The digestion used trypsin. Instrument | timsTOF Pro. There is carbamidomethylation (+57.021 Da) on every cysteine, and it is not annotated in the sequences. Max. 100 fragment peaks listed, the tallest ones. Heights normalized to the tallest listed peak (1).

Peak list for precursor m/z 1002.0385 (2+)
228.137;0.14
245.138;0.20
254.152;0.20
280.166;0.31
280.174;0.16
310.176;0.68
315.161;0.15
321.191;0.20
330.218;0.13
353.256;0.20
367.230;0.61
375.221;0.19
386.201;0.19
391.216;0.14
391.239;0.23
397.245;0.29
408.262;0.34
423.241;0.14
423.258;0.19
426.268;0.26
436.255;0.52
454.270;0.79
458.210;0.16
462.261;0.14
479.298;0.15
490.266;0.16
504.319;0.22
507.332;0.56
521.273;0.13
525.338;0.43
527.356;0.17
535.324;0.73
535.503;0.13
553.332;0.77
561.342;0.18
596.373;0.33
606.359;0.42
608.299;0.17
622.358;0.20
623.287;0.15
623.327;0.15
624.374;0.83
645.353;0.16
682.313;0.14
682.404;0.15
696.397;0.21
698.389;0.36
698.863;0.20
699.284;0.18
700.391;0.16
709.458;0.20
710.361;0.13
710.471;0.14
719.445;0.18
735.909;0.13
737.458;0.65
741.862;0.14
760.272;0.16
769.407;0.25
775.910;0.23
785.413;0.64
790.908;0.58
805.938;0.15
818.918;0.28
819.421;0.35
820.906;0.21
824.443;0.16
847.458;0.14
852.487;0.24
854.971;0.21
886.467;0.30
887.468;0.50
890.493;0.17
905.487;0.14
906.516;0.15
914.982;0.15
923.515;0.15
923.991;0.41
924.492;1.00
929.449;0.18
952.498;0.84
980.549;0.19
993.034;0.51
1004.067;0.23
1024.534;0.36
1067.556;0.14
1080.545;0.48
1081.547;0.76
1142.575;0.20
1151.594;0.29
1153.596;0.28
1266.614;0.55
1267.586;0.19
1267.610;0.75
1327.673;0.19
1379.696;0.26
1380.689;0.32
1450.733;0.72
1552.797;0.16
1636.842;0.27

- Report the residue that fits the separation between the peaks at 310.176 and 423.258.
  gap=113.082; residue=leucine or isoleucine (L/I); residue mass=113.084

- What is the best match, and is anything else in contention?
  VGPISVAIDAGHTSFQLYK (99%)

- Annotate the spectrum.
  310.176 (y2), 423.258 (y3), 698.389 (y5), 785.413 (y6), 886.467 (y7), 1080.545 (y9), 1151.594 (y10), 1266.614 (y11), 1379.696 (y12), 1450.733 (y13), 1636.842 (y15), 818.918 (y15++), 923.991 (y17++), 952.498 (y18++), 254.152 (b3), 367.230 (b4), 454.270 (b5), 553.332 (b6), 624.374 (b7), 737.458 (b8), 852.487 (b9), 923.515 (b10), 980.549 (b11), 790.908 (b16++), 847.458 (b17++), 914.982 (y17-H2O++), 436.255 (b5-H2O), 535.324 (b6-H2O), 606.359 (b7-H2O), 719.445 (b8-H2O), 525.338 (a6), 709.458 (a8), 993.034 (prec-H2O++), 397.245 (int PISV), 819.421 (y15++ iso1), 1267.610 (y11 iso1), 1380.689 (y12 iso1)

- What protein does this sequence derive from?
  G-protein coupled receptors family 1 profile domain-containing protein (XAT740_LOCUS3026, A0A813SUJ6, Adineta ricciae), residues 246 to 264; the same sequence is also encoded elsewhere (other genes: 7).

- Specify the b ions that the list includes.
  b3, b4, b5, b6, b7, b8, b9, b10, b11, b16 and b17.